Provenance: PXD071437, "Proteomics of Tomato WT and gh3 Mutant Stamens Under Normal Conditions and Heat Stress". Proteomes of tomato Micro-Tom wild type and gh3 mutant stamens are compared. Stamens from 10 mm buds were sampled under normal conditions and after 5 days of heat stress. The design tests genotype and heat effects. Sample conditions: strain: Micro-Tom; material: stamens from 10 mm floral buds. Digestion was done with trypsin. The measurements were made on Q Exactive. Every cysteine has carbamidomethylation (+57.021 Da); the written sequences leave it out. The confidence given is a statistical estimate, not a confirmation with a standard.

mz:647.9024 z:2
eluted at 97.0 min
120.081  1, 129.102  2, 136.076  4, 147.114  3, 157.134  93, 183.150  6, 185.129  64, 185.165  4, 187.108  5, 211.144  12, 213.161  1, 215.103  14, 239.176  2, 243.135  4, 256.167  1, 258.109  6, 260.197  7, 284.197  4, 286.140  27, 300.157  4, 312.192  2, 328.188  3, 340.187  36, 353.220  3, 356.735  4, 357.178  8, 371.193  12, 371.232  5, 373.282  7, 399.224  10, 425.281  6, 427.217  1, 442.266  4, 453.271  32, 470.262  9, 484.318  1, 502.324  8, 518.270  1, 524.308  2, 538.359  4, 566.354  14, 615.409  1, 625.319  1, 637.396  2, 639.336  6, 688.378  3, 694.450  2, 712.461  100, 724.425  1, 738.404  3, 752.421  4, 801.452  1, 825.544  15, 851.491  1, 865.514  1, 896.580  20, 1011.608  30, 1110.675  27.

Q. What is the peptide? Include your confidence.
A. AIVDAIPLEILK - 0.99

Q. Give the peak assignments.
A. 147.114 is y1; 260.197 is y2; 373.282 is y3; 502.324 is y4; 615.409 is y5; 712.461 is y6; 356.735 is y6++; 825.544 is y7; 896.580 is y8; 1011.608 is y9; 1110.675 is y10; 185.129 is b2; 284.197 is b3; 399.224 is b4; 470.262 is b5; 129.102 is y1-H2O; 484.318 is y4-H2O; 694.450 is y6-H2O; 157.134 is a2; 371.232 is a4; 442.266 is a5; 183.150 is int IP-CO; 185.165 is int IV-CO; 187.108 is int VD-CO; 211.144 is int IP; 213.161 is int IV; 215.103 is int VD; 243.135 is int LE; 286.140 is int VDA; 300.157 is int DAI; 328.188 is int IVD; 340.187 is int PLE; 453.271 is int IPLE; 566.354 is int PLEIL

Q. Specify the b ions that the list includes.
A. b2, b3, b4 and b5.

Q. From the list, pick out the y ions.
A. y1, y2, y3, y4, y5, y6, y7, y8, y9 and y10.

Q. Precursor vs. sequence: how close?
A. Expected m/z 647.9027; deviation -0.4 ppm.